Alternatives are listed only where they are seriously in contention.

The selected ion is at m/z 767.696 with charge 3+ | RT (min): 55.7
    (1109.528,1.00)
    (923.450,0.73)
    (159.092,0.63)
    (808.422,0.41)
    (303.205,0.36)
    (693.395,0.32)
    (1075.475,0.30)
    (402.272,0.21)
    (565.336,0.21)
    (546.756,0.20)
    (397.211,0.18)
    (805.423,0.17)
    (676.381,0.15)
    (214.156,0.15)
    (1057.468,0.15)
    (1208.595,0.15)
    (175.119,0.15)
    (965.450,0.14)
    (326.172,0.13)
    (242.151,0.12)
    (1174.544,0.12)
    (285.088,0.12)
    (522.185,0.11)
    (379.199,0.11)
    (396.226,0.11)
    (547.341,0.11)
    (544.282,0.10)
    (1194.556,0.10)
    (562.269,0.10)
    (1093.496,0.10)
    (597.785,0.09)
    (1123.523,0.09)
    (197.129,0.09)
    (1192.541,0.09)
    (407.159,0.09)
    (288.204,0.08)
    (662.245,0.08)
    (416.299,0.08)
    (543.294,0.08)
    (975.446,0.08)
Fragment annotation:
y3 +GVK 303.21
y4 +V 402.27
y5 +Y 565.34
y7 +GA 693.40
y8 +D 808.42
y9 +D 923.45
y10 +W 1109.53
y11 +V 1208.60
b2 +QL 242.15
b12 1192.54
y10-NH3++ 546.76
b3-NH3 326.17
b4-H2O 396.23
b4-NH3 397.21
b5-H2O 543.29
b5-NH3 544.28
b11-H2O 1075.48
b12-H2O 1174.54
a2 214.16
internal FGSD 407.16
W immonium 159.09
Sequences that fit:
- QLTAFGSDDGTVWDDGAYVGVK (confidence 0.90)
Modified residues: none
Molecular formula: C102H149N25O36
Calculated monoisotopic mass: 2300.0597 Da
Matched intensity: 73%
Cleavages seen: 9 of 21
Protein: PYK10-binding protein 1 (PBP1, O04314)
Position in protein: 154-175
Neutral mass: 2300.066 Da
Residues whose order the peaks leave open: Q1-L2, T3-T11, G16-A17, G20-K22

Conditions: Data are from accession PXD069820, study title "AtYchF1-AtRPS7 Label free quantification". This sample is of Arabidopsis thaliana origin. Protease used: trypsin. Instrument: Orbitrap Fusion Lumos (fragmentation by HCD).